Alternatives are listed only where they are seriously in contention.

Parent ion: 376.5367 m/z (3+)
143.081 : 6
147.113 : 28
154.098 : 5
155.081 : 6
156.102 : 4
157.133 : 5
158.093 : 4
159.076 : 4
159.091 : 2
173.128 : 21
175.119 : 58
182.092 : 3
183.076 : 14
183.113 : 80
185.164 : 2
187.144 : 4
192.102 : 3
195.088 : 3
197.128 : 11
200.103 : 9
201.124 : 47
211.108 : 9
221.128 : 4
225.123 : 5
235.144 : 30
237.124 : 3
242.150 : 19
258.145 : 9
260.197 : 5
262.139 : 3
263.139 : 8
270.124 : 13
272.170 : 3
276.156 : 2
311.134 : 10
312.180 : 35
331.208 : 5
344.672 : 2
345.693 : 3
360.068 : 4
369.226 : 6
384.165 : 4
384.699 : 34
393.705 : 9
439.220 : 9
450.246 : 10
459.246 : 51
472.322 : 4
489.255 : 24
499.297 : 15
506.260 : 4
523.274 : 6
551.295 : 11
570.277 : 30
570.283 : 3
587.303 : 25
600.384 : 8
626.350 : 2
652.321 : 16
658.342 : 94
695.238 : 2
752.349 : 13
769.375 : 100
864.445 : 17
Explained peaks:
y1 +R: 175.119
y2 +H: 312.180
y3 +F: 459.246
y4 +Q: 587.303
y5 +A: 658.342
y6 2+ +Q: 393.705
y7 2+ +L: 450.246
y1-NH3: 158.093
y4-NH3: 570.277
y6-NH3: 769.375
b2-H2O: 211.108
a2: 201.124
internal QA: 200.103
internal LQ: 242.150
Hits:
* EVLQAQFHR - confident, 99%
Elemental formula: C50H78N16O14; Theoretical neutral mass: 1126.5883 Da; Mass error: -0.1 ppm; Matched intensity: 51%; Bonds covered: 7 of 8; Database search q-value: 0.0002; Protein's organism: Caenorhabditis elegans

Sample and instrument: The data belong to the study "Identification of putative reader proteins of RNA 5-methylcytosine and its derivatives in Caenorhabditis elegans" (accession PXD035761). In terms of species, the sample is from Caenorhabditis elegans. Conditions of this sample: material: whole worm lysate, RNA bait pulldown; time: gravid adult; medium: NGM plates with E. coli HB101. The protease used was trypsin. Mass spectrometer used: Q Exactive. Fragment m/z values are singly charged equivalents where a charge could be assigned, and as recorded otherwise.